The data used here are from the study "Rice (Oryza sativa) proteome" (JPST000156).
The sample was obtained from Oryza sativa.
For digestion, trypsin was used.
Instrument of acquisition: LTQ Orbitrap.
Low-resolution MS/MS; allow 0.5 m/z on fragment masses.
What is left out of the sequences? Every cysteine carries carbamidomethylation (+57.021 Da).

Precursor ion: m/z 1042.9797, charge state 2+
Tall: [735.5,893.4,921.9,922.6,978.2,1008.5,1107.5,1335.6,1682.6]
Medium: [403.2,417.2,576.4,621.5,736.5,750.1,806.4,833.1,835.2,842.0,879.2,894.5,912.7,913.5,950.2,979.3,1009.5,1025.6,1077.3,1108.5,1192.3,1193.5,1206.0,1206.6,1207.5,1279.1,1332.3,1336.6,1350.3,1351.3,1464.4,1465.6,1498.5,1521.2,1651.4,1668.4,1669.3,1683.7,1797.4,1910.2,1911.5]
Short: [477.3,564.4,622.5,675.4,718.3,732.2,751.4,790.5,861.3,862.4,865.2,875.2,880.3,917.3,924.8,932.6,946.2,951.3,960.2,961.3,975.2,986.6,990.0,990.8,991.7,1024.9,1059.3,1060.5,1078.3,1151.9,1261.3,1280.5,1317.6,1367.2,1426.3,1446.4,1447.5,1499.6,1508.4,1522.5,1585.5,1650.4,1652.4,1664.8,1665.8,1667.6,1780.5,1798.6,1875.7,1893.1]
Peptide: IECPSYEVVDSANGFEIR (confidence 0.99)
Theoretical neutral mass: 2083.9521 Da
Error: -3.5 ppm
Bond coverage: 14 of 17
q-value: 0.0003
Protein match: Heme binding protein 2 (Os01g0210500, A0A8J8XXQ4)
Species: Oryza sativa
Order taken from the database: P4-S5, E16-R18
What each peak is:
mz,ion
921.9,y16++
1008.5,y9
1107.5,y10
1682.6,y15
893.4,y8
978.2,b8
735.5,y6
1335.6,y12
1077.3,b9
842.0,y15++
1206.6,y11
1192.3,b10
1683.7,y15 M+1
621.5,y5
1009.5,y9 M+1
806.4,y7
1464.4,b13
1108.5,y10 M+1
1336.6,y12 M+1
750.1,b6
417.2,y3
1668.4,b15
879.2,b7
736.5,y6 M+1
894.5,y8 M+1
403.2,b3
950.2,a8
1498.5,y13
1207.5,y11 M+1
1193.5,b10 M+1
1669.3,b15 M+1
979.3,b8 M+1
1078.3,b9 M+1
732.2,b6-H2O
1499.6,y13 M+1
564.4,y4
622.5,y5 M+1
880.3,b7 M+1
718.3,y6-NH3
1664.8,y15-H2O
1780.5,b16-NH3
1317.6,y12-H2O
1447.5,b13-NH3
861.3,b7-H2O
986.6,y17++